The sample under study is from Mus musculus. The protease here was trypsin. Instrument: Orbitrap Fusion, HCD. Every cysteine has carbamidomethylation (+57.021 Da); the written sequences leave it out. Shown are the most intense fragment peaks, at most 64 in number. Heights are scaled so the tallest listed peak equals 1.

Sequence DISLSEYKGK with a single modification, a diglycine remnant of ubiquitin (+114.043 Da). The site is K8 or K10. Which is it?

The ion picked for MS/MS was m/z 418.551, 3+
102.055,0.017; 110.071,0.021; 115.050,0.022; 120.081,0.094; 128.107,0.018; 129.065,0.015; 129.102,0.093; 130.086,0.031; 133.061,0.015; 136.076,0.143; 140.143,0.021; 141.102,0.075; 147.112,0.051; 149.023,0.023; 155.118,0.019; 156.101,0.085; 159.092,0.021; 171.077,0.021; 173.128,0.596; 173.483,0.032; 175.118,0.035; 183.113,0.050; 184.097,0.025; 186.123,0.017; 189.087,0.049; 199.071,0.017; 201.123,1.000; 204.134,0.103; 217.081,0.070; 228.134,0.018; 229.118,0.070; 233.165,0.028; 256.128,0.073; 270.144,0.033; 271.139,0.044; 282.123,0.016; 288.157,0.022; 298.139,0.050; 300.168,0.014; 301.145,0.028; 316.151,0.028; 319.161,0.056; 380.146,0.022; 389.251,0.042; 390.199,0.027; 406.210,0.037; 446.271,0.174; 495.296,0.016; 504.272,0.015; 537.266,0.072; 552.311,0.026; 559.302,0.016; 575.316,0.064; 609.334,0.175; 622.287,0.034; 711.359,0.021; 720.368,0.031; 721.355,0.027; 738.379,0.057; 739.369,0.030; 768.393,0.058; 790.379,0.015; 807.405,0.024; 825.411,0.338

Position of the modification: K8. Written out: DISLSEYK[+114.0429]GK. Looking at y1 at 147.112 and y2 at 204.134, the match is with K8, not with K10.

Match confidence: almost certain, 99%
Annotation: 102.06 (Imm-E), 129.10 (y1-H2O), 130.09 (y1-NH3), 136.08 (Imm-Y), 147.11 (y1), 186.12 (y2-H2O), 189.09 (internal SE-CO), 199.07 (internal SE-H2O), 201.12 (a2), 204.13 (y2), 217.08 (internal SE), 229.12 (b2), 288.16 (a3), 298.14 (b3-H2O), 300.17 (internal K[+114.0429]G), 316.15 (b3), 380.15 (internal SEY), 406.21 (internal YK[+114.0429]), 446.27 (y3), 609.33 (y4), 720.37 (y5-H2O), 721.36 (y5-NH3), 738.38 (y5), 807.41 (y6-H2O), 825.41 (y6)